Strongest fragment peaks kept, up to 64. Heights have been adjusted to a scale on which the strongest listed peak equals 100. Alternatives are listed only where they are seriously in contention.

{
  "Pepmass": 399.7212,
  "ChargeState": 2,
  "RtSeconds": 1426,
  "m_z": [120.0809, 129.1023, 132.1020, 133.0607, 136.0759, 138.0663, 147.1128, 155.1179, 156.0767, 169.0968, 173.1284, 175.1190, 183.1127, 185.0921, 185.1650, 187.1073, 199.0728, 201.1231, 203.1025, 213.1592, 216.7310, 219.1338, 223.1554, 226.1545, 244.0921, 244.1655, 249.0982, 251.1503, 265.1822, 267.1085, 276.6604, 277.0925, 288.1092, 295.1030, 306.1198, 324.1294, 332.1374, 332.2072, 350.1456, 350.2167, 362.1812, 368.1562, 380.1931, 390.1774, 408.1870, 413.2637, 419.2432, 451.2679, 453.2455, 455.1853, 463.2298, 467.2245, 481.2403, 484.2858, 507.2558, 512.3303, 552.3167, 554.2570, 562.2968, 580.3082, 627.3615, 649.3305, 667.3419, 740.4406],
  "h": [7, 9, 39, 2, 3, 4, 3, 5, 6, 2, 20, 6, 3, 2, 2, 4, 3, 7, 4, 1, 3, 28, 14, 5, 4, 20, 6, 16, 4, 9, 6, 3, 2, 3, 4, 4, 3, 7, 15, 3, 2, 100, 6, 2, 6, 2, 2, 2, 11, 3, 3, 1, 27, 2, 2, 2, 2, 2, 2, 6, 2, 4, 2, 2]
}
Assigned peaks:
m/z 368.1562: b3
m/z 132.1020: y1
m/z 219.1338: y2
m/z 481.2403: b4
m/z 251.1503: int HI
m/z 350.1456: b3-H2O
m/z 223.1554: int HI-CO
m/z 453.2455: a4
m/z 267.1085: int EH
m/z 201.1231: y2-H2O
m/z 249.0982: int EH-H2O
m/z 380.1931: int EHI
m/z 580.3082: b5
m/z 649.3305: b6-H2O
m/z 187.1073: int VS
m/z 203.1025: a2
m/z 463.2298: b4-H2O
m/z 350.2167: int HIV
m/z 552.3167: a5
m/z 169.0968: int VS-H2O
m/z 185.1650: int IV-CO
m/z 362.1812: int EHI-H2O
m/z 667.3419: b6
m/z 562.2968: b5-H2O
m/z 213.1592: int IV
Peptide call: TEHIVSL (prob. 90%)
Modified residues: none | Monoisotopic mass: 797.4283 Da | Intensity explained: 65% | Bond coverage: 4 of 6 | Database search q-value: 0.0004 | From protein: 60S ribosomal protein L21-A (AA0117_g11844, A0A177E366) | Location: 137-143 | Precursor neutral mass: 797.428 Da

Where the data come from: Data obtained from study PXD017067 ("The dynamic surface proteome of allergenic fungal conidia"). Digest: trypsin. Acquired on Q Exactive.